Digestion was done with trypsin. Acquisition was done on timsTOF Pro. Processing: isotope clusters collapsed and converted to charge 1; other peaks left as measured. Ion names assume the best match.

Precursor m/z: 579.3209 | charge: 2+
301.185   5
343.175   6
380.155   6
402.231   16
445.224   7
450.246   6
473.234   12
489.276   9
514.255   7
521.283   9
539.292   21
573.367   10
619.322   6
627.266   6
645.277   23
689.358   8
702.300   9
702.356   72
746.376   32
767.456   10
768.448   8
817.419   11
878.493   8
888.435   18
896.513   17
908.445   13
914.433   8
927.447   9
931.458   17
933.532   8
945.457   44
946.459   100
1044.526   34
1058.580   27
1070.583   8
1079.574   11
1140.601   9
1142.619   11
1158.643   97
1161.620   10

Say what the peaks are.
489.276 is y4 | 514.255 is y10-17(2+) | 689.358 is y6 | 746.376 is y7 | 817.419 is y8 | 914.433 is y9-17 | 931.458 is y9 | 1044.526 is y10

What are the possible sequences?
LLNAGAEINSR (high, 99%)

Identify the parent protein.
Ankyrin repeat domain-containing protein 17 (Ankrd17, Q99NH0), residues 1198 to 1208; the same sequence is also encoded elsewhere (other genes: 2).